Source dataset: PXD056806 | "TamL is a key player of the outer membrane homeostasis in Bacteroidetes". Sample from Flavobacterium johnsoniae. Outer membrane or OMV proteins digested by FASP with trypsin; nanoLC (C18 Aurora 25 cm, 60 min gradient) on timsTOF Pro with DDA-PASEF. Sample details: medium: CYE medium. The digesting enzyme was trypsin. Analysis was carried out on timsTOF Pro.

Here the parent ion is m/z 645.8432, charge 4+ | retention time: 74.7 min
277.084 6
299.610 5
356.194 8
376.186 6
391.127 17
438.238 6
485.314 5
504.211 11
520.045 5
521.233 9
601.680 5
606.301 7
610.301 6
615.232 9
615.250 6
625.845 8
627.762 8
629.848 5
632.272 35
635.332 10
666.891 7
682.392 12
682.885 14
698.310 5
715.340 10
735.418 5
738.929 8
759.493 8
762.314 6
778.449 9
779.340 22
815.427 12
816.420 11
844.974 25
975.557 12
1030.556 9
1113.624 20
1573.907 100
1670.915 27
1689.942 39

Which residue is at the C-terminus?
It is lysine (K).

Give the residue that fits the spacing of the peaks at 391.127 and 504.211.
Here the gap is 113.084, a match for leucine or isoleucine (L/I) with its residue mass of 113.084.

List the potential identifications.
M[+15.9949]ENLQFIDPLLHGIKPIENNTK
Estimated probability: 0.99

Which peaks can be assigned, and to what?
y7+ 815.427, y10+ 1113.624, y11++ 625.845, y12++ 682.392, y13++ 738.929, y14+ 1573.907, y15++ 844.974, b2+ 277.084, b3+ 391.127, b4+ 504.211, b5+ 632.272, b6+ 779.340, y14-H2O++ 778.449, y15-H2O+ 1670.915, y18-NH3++ 1030.556, b5-NH3+ 615.250, b6-CH4SO+ 715.340, b6-NH3+ 762.314, internal-NLQ 356.194, internal-FID 376.186

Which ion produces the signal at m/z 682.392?
For m/z 682.392, the assignment is y12++: the last 12 residues (LHGIKPIENNTK), charge 2+.

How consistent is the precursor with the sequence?
That is an error of +0.7 ppm, since the calculated m/z is 645.8427.

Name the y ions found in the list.
y7, y10, y11, y12, y13, y14 and y15.

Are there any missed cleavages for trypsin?
No site was missed.